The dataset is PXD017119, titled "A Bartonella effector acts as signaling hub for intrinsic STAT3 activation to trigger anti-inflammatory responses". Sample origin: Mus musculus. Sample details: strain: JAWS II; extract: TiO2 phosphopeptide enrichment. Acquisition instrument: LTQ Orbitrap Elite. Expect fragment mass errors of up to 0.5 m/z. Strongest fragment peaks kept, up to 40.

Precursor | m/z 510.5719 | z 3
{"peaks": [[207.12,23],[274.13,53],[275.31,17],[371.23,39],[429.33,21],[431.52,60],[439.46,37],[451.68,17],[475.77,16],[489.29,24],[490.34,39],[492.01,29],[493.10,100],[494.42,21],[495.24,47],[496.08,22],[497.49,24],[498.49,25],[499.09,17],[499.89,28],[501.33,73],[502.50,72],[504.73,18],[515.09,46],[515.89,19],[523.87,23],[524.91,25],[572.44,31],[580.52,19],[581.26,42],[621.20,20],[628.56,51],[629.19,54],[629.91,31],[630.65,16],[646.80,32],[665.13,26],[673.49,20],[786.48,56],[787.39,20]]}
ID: EKQSVTLT[Phospho]C[Carbamidomethyl]EVR [90%]
Bond coverage: 4 of 11
Protein match: Hemicentin-1 (Hmcn1, D3YXG0)
Position in protein: 2492-2503
Species: Mus musculus
Observed mass: 1528.694 Da
Peaks accounted for: 274.13 y2, 429.33 y6^2, 504.73 prec-18^3, 523.87 y9-98^2, 572.44 b5, 629.19 b10^2 or b11-98^2, 673.49 b6, 786.48 b7, 787.39 b7+i